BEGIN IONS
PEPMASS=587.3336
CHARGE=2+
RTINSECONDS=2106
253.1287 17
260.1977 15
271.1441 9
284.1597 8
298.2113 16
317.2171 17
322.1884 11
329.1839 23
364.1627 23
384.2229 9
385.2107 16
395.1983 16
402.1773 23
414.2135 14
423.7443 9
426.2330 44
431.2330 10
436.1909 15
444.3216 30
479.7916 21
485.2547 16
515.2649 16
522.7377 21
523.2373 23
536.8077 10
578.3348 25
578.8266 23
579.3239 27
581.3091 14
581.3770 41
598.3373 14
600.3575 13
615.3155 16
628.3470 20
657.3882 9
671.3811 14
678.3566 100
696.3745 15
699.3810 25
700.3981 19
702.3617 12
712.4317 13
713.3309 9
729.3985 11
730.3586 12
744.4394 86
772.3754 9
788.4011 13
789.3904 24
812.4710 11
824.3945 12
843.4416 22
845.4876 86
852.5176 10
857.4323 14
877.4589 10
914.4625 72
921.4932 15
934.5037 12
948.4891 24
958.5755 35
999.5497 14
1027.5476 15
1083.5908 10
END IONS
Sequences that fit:
  TNLTYHLAIK (99%)
Modified residues: none
Mass error: -2.3 ppm
Backbone bonds with an ion: 9 of 9
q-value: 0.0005
Order taken from the database: none
What each peak is:
y_6 744.4394
y_7 845.4876
b_8 914.4625
y_5 581.3770
y_8 958.5755
y_4 444.3216
precursor-NH3++ 13C 579.3239
precursor-H2O++ 578.3348
b_3 329.1839
precursor-NH3++ 578.8266
int. TYH 402.1773
b_7 843.4416
y_8++ 479.7916
int. YHLA 485.2547
int. LTYH 515.2649
int. LAI 298.2113
y_2 260.1977
b_9 1027.5476
int. YHL 414.2135
a_6 702.3617
b_6 730.3586
int. HLA 322.1884
y_9++ 536.8077
b_6-NH3 713.3309

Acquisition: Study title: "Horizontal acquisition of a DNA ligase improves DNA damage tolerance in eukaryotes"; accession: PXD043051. Derived from Adineta vaga. Sample details: material: whole animal soluble protein extract. Digestion enzyme: trypsin. Run on timsTOF Pro.